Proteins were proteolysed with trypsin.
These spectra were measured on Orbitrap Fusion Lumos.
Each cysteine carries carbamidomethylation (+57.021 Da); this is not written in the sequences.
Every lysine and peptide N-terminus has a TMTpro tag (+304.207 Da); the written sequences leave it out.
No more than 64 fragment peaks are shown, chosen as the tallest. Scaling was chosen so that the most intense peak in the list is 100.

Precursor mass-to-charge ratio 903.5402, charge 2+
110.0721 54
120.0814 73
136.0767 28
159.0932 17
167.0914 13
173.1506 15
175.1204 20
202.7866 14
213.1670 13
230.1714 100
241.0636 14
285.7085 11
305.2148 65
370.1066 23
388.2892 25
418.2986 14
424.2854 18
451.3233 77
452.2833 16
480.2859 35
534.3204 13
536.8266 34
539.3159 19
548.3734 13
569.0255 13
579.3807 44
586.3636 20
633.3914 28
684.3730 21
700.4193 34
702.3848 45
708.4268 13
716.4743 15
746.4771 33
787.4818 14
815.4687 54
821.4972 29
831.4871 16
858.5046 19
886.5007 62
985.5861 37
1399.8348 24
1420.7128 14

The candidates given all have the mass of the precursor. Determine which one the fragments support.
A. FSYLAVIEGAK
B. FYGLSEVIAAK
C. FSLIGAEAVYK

Answer A: FSYLAVIEGAK.

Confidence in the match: 99%
Assigned peaks: Imm-F 120.0814, Imm-Y 136.0767, tag ion 305.2148, a1 424.2854, y1 451.3233, b1 452.2833, b2 539.3159, y3 579.3807, b3-H2O 684.3730, b3 702.3848, y4 708.4268, b4 815.4687, y5 821.4972, a5 858.5046, b5 886.5007, b6 985.5861